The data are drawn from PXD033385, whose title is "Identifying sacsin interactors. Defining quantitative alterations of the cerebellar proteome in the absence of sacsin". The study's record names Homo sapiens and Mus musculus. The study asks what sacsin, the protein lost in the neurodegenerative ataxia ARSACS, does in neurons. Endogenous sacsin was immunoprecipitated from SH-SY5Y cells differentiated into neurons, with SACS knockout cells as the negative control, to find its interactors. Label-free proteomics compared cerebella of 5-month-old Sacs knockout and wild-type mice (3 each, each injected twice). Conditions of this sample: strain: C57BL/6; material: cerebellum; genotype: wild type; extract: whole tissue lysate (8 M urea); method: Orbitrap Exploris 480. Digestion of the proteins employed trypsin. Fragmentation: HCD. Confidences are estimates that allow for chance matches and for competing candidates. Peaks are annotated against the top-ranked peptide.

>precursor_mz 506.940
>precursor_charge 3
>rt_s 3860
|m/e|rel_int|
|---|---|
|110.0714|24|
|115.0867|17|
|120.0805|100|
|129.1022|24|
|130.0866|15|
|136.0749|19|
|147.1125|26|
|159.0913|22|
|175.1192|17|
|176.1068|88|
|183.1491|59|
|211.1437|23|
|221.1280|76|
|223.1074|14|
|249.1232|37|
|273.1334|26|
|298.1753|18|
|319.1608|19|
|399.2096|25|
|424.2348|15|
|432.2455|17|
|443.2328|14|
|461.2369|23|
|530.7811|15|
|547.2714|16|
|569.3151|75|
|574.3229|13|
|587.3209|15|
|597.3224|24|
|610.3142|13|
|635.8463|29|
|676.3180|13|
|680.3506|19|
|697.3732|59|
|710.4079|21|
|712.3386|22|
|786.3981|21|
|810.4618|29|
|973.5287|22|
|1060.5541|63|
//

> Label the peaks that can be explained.
110.07 [immonium H], 120.08 [immonium F], 136.07 [immonium Y], 175.12 [y1], 183.15 [internal-PL-CO], 211.14 [internal-PL], 221.13 [a2], 249.12 [b2], 298.18 [internal-PLS], 399.21 [y3], 424.23 [y11^3], 461.24 [internal-PLSY], 530.78 [y9^2], 569.32 [y5], 574.32 [internal-PLSYI], 587.32 [y10^2], 635.85 [y11^2], 680.35 [y6-NH3], 697.37 [y6], 810.46 [y7], 973.53 [y8], 1060.55 [y9]

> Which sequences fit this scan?
1) FTPLSYIQGLSHR - 99%